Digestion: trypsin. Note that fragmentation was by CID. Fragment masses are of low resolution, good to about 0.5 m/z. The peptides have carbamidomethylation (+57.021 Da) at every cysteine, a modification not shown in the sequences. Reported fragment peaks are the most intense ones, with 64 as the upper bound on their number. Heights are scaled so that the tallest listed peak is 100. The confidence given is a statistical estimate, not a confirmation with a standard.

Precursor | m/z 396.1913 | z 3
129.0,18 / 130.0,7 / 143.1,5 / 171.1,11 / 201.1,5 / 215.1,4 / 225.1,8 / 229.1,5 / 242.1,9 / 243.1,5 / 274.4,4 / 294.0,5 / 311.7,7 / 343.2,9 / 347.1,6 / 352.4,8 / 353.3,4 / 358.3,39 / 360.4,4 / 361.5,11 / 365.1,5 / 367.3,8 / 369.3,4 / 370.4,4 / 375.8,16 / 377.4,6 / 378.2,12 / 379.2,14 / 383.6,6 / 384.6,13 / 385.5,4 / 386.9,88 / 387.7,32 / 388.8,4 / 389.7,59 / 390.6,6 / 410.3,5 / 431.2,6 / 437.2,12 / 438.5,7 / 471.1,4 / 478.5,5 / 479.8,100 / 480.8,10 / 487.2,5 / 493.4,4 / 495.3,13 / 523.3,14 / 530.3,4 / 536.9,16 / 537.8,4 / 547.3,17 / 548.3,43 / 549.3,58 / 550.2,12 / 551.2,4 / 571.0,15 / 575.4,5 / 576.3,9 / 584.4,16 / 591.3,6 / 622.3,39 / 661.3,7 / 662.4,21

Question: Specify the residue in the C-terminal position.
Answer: R (arginine).

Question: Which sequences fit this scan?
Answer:
1. GGNPSHSIFDR - 0.98

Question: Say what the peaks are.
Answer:
mz,ion
201.1,a3
229.1,b3
358.3,y9³⁺
375.8,b8²⁺
431.2,y7²⁺
437.2,y3
479.8,y8²⁺
536.9,y9²⁺